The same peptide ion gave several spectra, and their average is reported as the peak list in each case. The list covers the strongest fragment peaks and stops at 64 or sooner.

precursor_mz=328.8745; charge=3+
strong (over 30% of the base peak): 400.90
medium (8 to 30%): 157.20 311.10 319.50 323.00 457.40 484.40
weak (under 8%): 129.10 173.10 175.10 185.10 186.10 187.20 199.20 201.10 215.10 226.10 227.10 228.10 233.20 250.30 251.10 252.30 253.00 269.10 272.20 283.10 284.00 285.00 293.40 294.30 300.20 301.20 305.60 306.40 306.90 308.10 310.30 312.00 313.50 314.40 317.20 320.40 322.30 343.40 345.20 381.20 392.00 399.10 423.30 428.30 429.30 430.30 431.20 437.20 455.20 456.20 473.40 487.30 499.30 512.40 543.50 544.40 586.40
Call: AIDVLKPTK
Est. probability: 0.99
Not ruled out: none
Formula: C45H81N11O13; Calculated mass: 983.6015 Da; Matched intensity: 54%; Protein match: Protein cms1 (cms1, O94465); Order taken from the database: L5-K6, P7-K9
Fragment ions: 400.90 -> y7^2+, 323.00 -> precursor-H2O^3+, 457.40 -> y8^2+, 157.20 -> a2, 185.10 -> b2, 345.20 -> y3, 343.40 -> y6^2+, 399.10 -> b4, 586.40 -> y5, 129.10 -> y1-H2O

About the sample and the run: The sample is from Schizosaccharomyces pombe. Tandem mass spectra were obtained by CID. MS2 resolution: low (0.5 m/z tolerance).